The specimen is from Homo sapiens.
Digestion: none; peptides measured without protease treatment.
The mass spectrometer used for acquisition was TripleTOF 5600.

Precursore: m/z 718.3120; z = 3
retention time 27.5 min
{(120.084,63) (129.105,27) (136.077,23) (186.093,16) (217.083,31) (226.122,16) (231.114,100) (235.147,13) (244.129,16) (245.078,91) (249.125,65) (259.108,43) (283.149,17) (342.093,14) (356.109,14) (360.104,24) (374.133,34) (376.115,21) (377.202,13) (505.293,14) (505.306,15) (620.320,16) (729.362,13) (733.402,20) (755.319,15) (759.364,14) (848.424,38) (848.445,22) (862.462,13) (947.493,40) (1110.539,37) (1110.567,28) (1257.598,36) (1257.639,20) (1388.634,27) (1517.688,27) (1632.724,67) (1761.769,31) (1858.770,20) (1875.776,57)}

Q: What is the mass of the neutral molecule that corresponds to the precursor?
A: Applying (m/z − 1.00728) × 3 yields 2151.914 Da.

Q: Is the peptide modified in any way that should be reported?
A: No reportable modification.

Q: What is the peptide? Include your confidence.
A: EFDEDEMFYVDLDKKET (99%)

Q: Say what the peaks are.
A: immonium Y (136.077), a2 (249.125), b2-H2O (259.108), int(DED-H2O) (342.093), int(DED) (360.104), b3-H2O (374.133), int(DEM) (376.115), y3 (377.202), y4 (505.293), y5 (620.320), y6 (733.402), y12^2 (759.364), y7 (848.445), y8 (947.493), y9 (1110.567), y10 (1257.639), y12 (1517.688), y13 (1632.724), y14 (1761.769), y15-H2O (1858.770)

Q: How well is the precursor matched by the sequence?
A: Compared with the calculated m/z (718.3138), the error amounts to -2.4 ppm.

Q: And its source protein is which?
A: HLA class II histocompatibility antigen, DP alpha 1 chain (HLA-DPA1, P20036), residues 56 to 72.